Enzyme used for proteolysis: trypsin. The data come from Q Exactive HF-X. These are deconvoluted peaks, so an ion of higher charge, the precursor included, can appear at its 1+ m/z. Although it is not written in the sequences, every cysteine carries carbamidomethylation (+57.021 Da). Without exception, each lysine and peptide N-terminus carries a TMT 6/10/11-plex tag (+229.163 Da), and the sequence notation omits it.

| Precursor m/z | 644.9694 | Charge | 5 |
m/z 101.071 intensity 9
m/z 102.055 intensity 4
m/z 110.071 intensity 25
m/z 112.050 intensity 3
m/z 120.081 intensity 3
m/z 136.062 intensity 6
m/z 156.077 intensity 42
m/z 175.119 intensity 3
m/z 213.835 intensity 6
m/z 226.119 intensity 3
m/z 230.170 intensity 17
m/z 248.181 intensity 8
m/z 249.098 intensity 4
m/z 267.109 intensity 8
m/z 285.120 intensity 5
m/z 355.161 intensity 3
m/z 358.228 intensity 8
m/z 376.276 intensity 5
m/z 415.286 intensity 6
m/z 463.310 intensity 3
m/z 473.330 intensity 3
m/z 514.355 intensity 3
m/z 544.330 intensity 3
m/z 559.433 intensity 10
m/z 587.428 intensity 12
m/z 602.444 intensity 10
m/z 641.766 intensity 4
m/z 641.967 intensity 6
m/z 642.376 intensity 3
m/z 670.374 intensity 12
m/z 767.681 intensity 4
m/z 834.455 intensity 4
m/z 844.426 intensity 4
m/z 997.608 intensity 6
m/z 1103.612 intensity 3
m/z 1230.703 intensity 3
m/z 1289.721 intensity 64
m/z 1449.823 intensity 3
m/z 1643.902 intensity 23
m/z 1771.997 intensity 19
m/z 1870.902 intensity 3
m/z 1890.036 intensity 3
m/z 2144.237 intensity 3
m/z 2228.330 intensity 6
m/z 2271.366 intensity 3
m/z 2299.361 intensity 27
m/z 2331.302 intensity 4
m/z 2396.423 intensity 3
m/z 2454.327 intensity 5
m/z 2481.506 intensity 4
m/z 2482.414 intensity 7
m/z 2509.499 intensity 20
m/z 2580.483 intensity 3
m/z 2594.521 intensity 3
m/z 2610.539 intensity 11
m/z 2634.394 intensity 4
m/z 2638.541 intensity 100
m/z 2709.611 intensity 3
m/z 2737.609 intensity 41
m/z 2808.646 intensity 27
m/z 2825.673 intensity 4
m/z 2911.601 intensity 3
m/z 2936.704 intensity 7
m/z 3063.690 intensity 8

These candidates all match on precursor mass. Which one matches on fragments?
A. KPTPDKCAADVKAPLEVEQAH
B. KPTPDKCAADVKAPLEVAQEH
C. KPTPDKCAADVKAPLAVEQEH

B, which is KPTPDKCAADVKAPLEVAQEH.

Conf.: 99%
Peaks accounted for: 101.071 imm. Q | 102.055 imm. E | 110.071 imm. H | 156.077 y(1) | 230.170 tag ion | 267.109 y(2)-H2O | 285.120 y(2) | 559.433 a(1) | 587.428 b(1) | 997.608 b(5) | 1103.612 y(16)-H2O^2 | 1449.823 y(11) | 1771.997 b(10) | 2228.330 b(12) | 2271.366 a(13) | 2299.361 b(13) | 2396.423 b(14) | 2481.506 a(15) | 2509.499 b(15) | 2610.539 a(16) | 2634.394 y(20) | 2638.541 b(16) | 2709.611 a(17) | 2737.609 b(17) | 2808.646 b(18) | 2936.704 b(19)